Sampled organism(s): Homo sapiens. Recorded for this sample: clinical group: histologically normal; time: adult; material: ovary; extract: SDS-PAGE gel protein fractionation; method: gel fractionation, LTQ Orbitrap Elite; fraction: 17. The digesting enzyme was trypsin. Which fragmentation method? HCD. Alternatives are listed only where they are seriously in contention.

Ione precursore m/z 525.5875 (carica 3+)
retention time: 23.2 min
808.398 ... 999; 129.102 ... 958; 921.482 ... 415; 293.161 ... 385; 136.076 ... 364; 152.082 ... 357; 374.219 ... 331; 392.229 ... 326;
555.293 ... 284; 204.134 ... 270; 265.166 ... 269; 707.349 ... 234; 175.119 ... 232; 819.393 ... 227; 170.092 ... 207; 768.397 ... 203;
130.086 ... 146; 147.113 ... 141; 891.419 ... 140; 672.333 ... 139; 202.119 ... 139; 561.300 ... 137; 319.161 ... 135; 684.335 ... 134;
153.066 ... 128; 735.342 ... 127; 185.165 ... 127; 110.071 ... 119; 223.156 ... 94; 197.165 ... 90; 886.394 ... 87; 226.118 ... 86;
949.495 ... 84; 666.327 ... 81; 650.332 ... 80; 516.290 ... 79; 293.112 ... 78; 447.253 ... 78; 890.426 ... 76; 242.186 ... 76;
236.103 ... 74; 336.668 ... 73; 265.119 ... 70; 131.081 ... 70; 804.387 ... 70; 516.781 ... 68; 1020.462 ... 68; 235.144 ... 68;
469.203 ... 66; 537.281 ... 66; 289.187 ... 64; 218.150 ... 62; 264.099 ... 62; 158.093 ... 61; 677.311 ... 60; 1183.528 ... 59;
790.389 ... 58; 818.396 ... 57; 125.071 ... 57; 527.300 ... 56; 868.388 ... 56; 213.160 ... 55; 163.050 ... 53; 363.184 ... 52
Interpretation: [Acetyl]-HLVYESDQNKDGK
Confidence: high
Modified residues: acetylation on the N-terminus
Intensity explained: 56%
Protein's organism: Homo sapiens
Residues whose order the peaks leave open: H1-L2
Peak identities: 110.071 = immonium H, 129.102 = y1-18, 130.086 = y1-17, 136.076 = immonium Y, 147.113 = y1, 152.082 = a1, 185.165 = internal-LV-28, 204.134 = y2, 213.160 = internal-LV, 265.119 = internal-YE-28, 265.166 = a2, 293.112 = internal-YE, 293.161 = b2, 319.161 = y3, 336.668 = y6-17^2+, 374.219 = b3-18, 392.229 = b3, 447.253 = y4, 527.300 = a4, 537.281 = b4-18, 555.293 = b4, 561.300 = y5, 666.327 = b5-18, 672.333 = y6-17, 677.311 = b11-18^2+, 684.335 = b5, 804.387 = y7, 868.388 = b7-18, 886.394 = b7, 891.419 = y8, 1020.462 = y9, 1183.528 = y10